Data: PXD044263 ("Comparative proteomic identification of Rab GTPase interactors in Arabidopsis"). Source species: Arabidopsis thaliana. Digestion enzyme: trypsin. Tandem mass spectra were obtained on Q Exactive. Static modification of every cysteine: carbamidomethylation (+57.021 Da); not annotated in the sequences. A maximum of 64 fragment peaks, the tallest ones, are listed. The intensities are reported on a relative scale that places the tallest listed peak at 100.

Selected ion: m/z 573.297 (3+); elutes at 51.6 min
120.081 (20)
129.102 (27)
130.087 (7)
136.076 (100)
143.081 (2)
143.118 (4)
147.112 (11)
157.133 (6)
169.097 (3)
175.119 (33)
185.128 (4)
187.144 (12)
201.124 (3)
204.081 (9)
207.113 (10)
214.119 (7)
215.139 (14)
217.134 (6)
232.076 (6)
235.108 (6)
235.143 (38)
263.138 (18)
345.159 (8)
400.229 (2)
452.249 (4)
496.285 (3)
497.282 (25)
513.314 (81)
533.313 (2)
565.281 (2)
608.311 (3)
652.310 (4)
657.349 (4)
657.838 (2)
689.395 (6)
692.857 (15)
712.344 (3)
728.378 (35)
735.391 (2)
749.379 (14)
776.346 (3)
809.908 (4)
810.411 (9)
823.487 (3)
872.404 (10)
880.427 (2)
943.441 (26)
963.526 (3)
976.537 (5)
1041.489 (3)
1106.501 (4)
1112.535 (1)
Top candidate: VYAAALANCRDPLQR, confident, 99%
Calculated mass: 1716.8730 Da | Bonds covered: 6 of 14 | Observed mass: 1716.869 Da
What each peak is:
ion	m/z
y1	175.119
y4	513.314
y9++	565.281
y12++	692.857
y13++	728.378
y14++	809.908
b2	263.138
y4-NH3	496.285
y8-NH3	1041.489
y9-NH3	1112.535
a2	235.143
internal AA	143.081
internal AL-CO	157.133
internal AL	185.128
internal YA-CO	207.113
internal AAA	214.119
internal YA	235.108
immonium Y	136.076